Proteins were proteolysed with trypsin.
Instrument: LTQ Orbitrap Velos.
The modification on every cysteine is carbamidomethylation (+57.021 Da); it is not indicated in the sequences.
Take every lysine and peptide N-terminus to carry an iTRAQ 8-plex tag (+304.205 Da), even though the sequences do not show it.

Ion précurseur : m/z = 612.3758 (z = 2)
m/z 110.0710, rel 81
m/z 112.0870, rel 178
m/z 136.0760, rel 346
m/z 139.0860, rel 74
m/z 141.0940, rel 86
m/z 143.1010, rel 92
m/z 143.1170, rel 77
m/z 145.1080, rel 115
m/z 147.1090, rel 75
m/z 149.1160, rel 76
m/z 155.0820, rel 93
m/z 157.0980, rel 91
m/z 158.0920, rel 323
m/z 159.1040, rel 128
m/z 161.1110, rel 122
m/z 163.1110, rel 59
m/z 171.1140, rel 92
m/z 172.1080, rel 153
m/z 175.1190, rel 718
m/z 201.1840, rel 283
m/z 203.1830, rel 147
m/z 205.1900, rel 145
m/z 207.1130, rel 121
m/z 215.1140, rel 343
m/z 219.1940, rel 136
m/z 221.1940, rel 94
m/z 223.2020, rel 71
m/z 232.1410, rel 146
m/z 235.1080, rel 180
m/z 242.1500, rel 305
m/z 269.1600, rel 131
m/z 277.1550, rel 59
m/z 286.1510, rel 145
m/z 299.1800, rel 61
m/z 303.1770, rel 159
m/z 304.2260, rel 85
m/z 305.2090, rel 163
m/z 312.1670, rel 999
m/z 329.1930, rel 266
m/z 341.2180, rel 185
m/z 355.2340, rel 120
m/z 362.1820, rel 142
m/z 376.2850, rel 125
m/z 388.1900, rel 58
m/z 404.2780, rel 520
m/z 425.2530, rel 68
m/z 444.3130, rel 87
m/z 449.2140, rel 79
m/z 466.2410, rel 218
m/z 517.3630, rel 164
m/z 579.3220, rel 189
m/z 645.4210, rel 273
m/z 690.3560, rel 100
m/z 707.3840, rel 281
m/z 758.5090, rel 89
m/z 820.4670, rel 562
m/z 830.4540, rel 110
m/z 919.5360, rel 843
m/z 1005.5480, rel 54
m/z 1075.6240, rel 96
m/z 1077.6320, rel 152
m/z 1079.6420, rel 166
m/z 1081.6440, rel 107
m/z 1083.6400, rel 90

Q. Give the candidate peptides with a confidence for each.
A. VLQLYAGR
Confidence: 0.99

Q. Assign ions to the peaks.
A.
| m/z | ion |
|---|---|
| 175.1190 | y1 |
| 820.4670 | y7 |
| 404.2780 | b1 |
| 136.0760 | Y immonium |
| 215.1140 | y2-17 |
| 158.0920 | y1-17 |
| 242.1500 | LQ internal |
| 707.3840 | y6 |
| 645.4210 | b3 |
| 466.2410 | y4 |
| 579.3220 | y5 |
| 235.1080 | YA internal |
| 112.0870 | R-17 immonium |
| 517.3630 | b2 |
| 303.1770 | y3 |
| 232.1410 | y2 |
| 286.1510 | y3-17 |
| 376.2850 | a1 |
| 207.1130 | YA-28 internal |
| 355.2340 | LQL internal |
| 690.3560 | y6-17 |
| 758.5090 | b4 |
| 449.2140 | y4-17 |
| 277.1550 | LY internal |

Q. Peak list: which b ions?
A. b1, b2, b3 and b4.

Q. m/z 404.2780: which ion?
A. What appears at m/z 404.2780 is b1, namely the first residue (V), charge 1+.

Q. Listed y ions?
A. y1, y2, y3, y4, y5, y6 and y7.